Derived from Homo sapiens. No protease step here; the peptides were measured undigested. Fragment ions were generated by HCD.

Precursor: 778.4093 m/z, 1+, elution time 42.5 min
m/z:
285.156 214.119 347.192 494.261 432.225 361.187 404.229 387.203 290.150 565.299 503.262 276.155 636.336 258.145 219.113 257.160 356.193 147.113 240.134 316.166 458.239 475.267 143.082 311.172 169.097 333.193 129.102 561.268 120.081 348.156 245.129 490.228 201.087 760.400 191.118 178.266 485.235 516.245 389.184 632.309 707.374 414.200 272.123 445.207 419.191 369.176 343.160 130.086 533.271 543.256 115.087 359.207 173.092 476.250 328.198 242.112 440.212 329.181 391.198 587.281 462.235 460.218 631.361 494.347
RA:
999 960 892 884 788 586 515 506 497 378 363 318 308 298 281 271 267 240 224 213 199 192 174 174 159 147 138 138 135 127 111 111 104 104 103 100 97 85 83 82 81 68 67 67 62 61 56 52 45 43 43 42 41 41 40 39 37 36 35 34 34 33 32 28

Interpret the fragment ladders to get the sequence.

A neutral mass of 777.402 Da follows from the precursor at m/z 778.4093 with charge 1+.

Reading from the C-terminal end, the y series starts at water plus a proton (19.018):
y1 147.113: +128.095 = K
y2 276.155: +129.042 = E
y3 347.192: +71.037 = A
y4 494.261: +147.069 = F
y5 565.299: +71.038 = A
y6 636.336: +71.037 = A
y7 707.374: +71.038 = A
Taking the last y ion from MH+ leaves 71.04 = A

b series | from N-terminus | start H+ (1.007):
b2 143.082: +142.075 = maybe A + A
b3 214.119: +71.037 = A
b4 285.156: +71.037 = A
b5 432.225: +147.069 = F
b6 503.262: +71.037 = A
b7 632.309: +129.047 = E
Remainder from the last b ion to MH+ minus water: 128.09 = K

AAAAFAEK matches; calculated mass 777.402 Da.

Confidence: firm, 99%
Fragment matches: 147.113 = y1 | 276.155 = y2 | 347.192 = y3 | 494.261 = y4 | 565.299 = y5 | 636.336 = y6 | 707.374 = y7 | 143.082 = b2 | 214.119 = b3 | 285.156 = b4 | 432.225 = b5 | 503.262 = b6 | 632.309 = b7 | 129.102 = y1-H2O | 258.145 = y2-H2O | 329.181 = y3-H2O | 476.250 = y4-H2O | 115.087 = a2 | 257.160 = a4 | 404.229 = a5 | 475.267 = a6 | 760.400 = parent-H2O | 173.092 = int. AE-CO | 191.118 = int. AF-CO | 201.087 = int. AE | 219.113 = int. AF | 290.150 = int. AAF | 348.156 = int. FAE | 361.187 = int. AAAF | 419.191 = int. AFAE | 120.081 = imm(F)